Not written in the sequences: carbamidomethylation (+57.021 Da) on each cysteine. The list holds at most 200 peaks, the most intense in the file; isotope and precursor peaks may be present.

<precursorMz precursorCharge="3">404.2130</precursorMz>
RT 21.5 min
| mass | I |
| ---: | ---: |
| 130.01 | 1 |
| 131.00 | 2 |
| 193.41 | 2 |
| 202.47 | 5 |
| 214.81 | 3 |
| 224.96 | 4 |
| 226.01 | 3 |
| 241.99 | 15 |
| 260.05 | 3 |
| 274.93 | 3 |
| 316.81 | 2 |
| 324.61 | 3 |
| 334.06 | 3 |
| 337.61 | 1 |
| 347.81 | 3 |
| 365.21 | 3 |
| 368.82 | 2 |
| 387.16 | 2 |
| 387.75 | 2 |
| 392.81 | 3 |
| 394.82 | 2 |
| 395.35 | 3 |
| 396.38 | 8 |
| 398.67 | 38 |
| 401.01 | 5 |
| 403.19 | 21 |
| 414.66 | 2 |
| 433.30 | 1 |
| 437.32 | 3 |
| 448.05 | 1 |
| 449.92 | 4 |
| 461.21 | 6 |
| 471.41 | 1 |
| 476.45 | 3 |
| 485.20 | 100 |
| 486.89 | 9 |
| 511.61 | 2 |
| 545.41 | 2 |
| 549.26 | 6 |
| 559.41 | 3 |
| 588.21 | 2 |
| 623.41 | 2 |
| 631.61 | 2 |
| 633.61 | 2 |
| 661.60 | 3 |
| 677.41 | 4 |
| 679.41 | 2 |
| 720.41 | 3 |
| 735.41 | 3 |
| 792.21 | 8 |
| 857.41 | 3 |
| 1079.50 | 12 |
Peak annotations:
274.93	y2 +KK
202.47	y3++ +E
260.05	y4++ +D
324.61	y5++ +E
735.41	y6 +S
449.92	y7++ +Y
485.20	y8++ +A
549.26	y9++ +Q
241.99	b2 +LQ
387.16	y3-NH3
1079.50	y9-H2O
224.96	b2-NH3
Peptide: LQAYSEDEKK
Reliability: 99%
Modifications: none | Theoretical neutral mass: 1209.5877 Da | Explained intensity: 49% | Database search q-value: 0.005 | Protein match: Oxidoreductase domain-containing protein (dnm_073740, A0A975BTD4) | Taxon: Desulfonema magnum | Measured neutral mass: 1209.617 Da

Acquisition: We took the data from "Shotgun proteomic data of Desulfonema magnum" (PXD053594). The sample was taken from Desulfonema magnum str. Montpellier. Recorded for this sample: material: cells; medium: butyrate; extract: whole-cell lysate, in-solution tryptic digest (shotgun). The proteins were cleaved with trypsin. Acquisition instrument: Bruker Daltonics amaZon series. Fragments were measured at unit resolution, so match them within 0.5 m/z.